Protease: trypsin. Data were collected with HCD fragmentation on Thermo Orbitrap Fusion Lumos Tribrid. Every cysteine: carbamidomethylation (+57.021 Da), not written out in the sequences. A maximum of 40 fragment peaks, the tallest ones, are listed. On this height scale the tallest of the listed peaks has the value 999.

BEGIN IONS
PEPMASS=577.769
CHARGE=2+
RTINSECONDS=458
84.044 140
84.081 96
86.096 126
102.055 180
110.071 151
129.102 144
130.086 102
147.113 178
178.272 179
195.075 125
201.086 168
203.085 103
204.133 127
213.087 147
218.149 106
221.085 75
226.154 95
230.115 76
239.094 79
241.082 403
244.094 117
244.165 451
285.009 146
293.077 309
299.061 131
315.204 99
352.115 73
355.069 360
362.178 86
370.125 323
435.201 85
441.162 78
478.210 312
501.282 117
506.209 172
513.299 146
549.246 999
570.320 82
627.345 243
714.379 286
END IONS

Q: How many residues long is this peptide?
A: 12 amino acid residues.

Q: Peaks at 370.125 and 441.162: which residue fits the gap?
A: The gap amounts to 71.037; the matching residue is alanine (A) at residue mass 71.037.

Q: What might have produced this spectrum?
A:
1. [Gln->pyro-Glu]-QEEASGGPTAPK | confident

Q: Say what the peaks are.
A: 147.11 y1, 244.17 y2, 315.20 y3, 513.30 y5, 570.32 y6, 627.35 y7, 714.38 y8, 241.08 b2, 370.13 b3, 441.16 b4, 129.10 y1-H2O, 130.09 y1-NH3, 226.15 y2-H2O, 352.12 b3-H2O, 84.04 a1, 213.09 a2, 84.08 imm K-NH3, 102.06 imm E

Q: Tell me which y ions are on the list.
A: y1, y2, y3, y5, y6, y7 and y8.

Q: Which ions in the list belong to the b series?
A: b2, b3 and b4.

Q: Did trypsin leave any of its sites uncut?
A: Count: 0.